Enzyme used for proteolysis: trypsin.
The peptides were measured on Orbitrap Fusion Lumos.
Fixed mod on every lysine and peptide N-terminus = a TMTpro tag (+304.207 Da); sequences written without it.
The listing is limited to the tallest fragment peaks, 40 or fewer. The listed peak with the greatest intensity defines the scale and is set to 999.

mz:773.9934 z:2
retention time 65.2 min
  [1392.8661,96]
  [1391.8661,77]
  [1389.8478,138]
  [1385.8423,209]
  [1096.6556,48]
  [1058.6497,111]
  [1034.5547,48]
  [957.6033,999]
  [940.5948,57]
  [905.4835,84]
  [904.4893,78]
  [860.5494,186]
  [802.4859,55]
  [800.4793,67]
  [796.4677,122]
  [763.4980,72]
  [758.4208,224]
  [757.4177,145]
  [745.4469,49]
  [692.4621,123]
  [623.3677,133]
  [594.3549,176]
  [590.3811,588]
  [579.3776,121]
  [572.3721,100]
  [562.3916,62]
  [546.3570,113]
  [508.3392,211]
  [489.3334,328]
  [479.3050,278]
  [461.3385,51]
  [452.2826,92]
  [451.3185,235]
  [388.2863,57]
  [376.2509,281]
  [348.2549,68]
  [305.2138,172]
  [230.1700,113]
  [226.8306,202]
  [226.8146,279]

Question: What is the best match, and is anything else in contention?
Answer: ALTPPALQK
Reliability: 99%
Other contenders: none found

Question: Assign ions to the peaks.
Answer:
305.2138,intact tag
348.2549,a1
376.2509,b1
451.3185,y1
461.3385,a2
479.3050,y6²⁺
489.3334,b2
562.3916,a3
572.3721,b3-H2O
579.3776,y2
590.3811,b3
692.4621,y3
763.4980,y4
860.5494,y5
957.6033,y6
1058.6497,y7
1096.6556,b8

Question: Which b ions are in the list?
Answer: b1, b2, b3 and b8.

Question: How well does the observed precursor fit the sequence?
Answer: We calculate m/z 773.9943, so the error is -1.1 ppm.